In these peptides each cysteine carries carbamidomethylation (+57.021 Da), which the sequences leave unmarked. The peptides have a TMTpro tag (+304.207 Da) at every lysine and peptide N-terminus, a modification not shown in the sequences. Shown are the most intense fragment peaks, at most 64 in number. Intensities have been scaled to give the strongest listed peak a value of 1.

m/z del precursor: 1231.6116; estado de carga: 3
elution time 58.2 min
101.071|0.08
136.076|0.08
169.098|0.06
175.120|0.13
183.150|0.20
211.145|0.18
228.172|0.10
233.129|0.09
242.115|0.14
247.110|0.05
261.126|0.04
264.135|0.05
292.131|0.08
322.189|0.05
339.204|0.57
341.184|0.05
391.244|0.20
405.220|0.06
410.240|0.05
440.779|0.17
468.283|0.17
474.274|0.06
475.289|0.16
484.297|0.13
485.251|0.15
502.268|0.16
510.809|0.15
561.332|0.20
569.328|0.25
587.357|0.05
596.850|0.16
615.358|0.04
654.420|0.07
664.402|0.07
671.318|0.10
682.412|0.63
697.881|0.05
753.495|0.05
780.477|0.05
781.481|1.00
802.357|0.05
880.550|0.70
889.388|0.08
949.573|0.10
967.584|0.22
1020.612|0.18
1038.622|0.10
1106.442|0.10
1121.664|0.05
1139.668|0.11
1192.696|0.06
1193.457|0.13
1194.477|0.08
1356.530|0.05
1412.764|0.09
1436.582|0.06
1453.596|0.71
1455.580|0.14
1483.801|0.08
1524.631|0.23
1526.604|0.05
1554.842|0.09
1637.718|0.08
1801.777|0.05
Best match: YTIVVSATASDAAPLQYLAPYSGCSMGEYFR
Confidence: 99%
Could also be: nothing close
PTMs: only the fixed ones
Backbone bonds with an ion: 22 of 30
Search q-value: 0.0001
Precursor neutral mass: 3691.813 Da
Matched peaks:
101.071|0.08 (Imm-Q)
136.076|0.08 (Imm-Y)
169.098|0.06 (int AP)
175.120|0.13 (y1)
183.150|0.20 (int PL-CO)
211.145|0.18 (int PL)
228.172|0.10 (?)
233.129|0.09 (int PY-CO)
242.115|0.14 (?)
247.110|0.05 (?)
261.126|0.04 (int PY)
264.135|0.05 (int QY-CO)
292.131|0.08 (int QY)
322.189|0.05 (y2)
339.204|0.57 (int PLQ)
341.184|0.05 (?)
391.244|0.20 (?)
405.220|0.06 (?)
410.240|0.05 (int APLQ)
440.779|0.17 (?)
468.283|0.17 (b1)
474.274|0.06 (?)
475.289|0.16 (?)
484.297|0.13 (?)
485.251|0.15 (y3)
502.268|0.16 (int PLQY)
510.809|0.15 (?)
561.332|0.20 (?)
569.328|0.25 (b2)
587.357|0.05 (?)
596.850|0.16 (?)
615.358|0.04 (?)
654.420|0.07 (a3)
664.402|0.07 (b3-H2O)
671.318|0.10 (y5)
682.412|0.63 (b3)
697.881|0.05 (?)
753.495|0.05 (?)
780.477|0.05 (?)
781.481|1.00 (b4)
802.357|0.05 (y6)
880.550|0.70 (b5)
889.388|0.08 (y7)
949.573|0.10 (b6-H2O)
967.584|0.22 (b6)
1020.612|0.18 (b7-H2O)
1038.622|0.10 (b7)
1106.442|0.10 (y9)
1121.664|0.05 (b8-H2O)
1139.668|0.11 (b8)
1192.696|0.06 (b9-H2O)
1193.457|0.13 (?)
1194.477|0.08 (?)
1356.530|0.05 (y11)
1412.764|0.09 (b11)
1436.582|0.06 (?)
1453.596|0.71 (y12)
1455.580|0.14 (?)
1483.801|0.08 (b12)
1524.631|0.23 (y13)
1526.604|0.05 (?)
1554.842|0.09 (b13)
1637.718|0.08 (y14)
1801.777|0.05 (?)

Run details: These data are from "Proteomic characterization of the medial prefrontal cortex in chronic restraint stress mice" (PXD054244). Source species: Mus musculus. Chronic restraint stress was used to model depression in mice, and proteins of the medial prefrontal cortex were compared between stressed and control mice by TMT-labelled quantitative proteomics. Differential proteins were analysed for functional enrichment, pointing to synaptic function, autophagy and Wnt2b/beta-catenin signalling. Sample details: material: medial prefrontal cortex. Proteins were cut into peptides with trypsin. MS instrument: Orbitrap Fusion Lumos.